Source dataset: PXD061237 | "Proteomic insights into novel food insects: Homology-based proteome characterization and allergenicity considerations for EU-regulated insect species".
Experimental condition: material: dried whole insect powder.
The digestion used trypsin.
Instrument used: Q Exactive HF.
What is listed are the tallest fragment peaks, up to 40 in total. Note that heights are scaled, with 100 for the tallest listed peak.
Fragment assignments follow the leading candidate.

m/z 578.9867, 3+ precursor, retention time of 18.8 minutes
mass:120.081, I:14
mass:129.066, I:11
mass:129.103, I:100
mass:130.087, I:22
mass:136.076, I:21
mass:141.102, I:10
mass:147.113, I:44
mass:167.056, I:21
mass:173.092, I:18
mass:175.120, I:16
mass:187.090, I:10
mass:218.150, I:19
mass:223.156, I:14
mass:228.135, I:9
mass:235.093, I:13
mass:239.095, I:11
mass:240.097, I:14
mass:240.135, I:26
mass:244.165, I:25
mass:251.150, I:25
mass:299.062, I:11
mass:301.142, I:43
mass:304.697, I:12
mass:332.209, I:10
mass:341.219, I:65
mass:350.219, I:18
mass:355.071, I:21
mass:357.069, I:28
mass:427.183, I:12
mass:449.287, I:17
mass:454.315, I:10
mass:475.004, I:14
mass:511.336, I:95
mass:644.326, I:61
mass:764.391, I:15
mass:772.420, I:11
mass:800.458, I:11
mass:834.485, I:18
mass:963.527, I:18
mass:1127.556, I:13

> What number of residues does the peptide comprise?
16 residues in total.

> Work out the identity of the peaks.
147.113 (y1+) | 218.150 (y2+) | 644.326 (y6+) | 772.420 (y7+) | 1127.556 (y10+) | 454.315 (b4+) | 511.336 (b5+) | 304.697 (b6++) | 834.485 (b8+) | 963.527 (b9+) | 129.103 (y1-H2O+) | 130.087 (y1-NH3+) | 427.183 (PAEE internal)

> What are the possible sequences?
RLIAGPPEEKPAEEAK
Probability: 99%

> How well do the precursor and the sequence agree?
The m/z calculates to 578.9843, so the error is +4.1 ppm.